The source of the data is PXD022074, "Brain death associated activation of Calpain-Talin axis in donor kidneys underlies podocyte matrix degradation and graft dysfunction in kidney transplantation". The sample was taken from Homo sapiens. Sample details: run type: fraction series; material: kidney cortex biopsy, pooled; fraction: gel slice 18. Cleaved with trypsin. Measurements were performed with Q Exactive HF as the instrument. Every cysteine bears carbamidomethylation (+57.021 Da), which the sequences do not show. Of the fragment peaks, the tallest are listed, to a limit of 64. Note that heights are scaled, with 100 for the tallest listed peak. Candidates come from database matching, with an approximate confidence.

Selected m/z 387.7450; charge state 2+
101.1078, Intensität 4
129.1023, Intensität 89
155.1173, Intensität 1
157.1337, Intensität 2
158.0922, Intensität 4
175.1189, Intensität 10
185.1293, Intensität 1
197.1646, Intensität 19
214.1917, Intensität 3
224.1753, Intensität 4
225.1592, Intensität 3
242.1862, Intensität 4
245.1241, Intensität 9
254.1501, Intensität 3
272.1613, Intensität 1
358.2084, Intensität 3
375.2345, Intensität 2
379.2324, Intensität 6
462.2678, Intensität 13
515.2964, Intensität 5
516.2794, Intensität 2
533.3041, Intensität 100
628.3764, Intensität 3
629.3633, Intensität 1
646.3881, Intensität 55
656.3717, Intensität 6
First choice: KIASLSR
Confidence: confident, 99%
PTMs: none | Molecular formula: C33H63N11O10 | Matched intensity: 67% | Protein's organism: Homo sapiens | Measured neutral mass: 773.475 Da | Order not fixed by the main ion series: L5-S6
Explained peaks:
101.1078, Intensität 4 = a1
129.1023, Intensität 89 = unassigned
155.1173, Intensität 1 = unassigned
157.1337, Intensität 2 = int. IA-CO
158.0922, Intensität 4 = y1-NH3
175.1189, Intensität 10 = y1
185.1293, Intensität 1 = int. IA
197.1646, Intensität 19 = unassigned
214.1917, Intensität 3 = a2
224.1753, Intensität 4 = b2-H2O
225.1592, Intensität 3 = b2-NH3
242.1862, Intensität 4 = b2
245.1241, Intensität 9 = y2-NH3
254.1501, Intensität 3 = int. IAS-H2O
272.1613, Intensität 1 = int. IAS
358.2084, Intensität 3 = y3-NH3
375.2345, Intensität 2 = y3
379.2324, Intensität 6 = precursor-NH3(2+)
462.2678, Intensität 13 = y4
515.2964, Intensität 5 = y5-H2O
516.2794, Intensität 2 = y5-NH3
533.3041, Intensität 100 = y5
628.3764, Intensität 3 = y6-H2O
629.3633, Intensität 1 = y6-NH3
646.3881, Intensität 55 = y6
656.3717, Intensität 6 = unassigned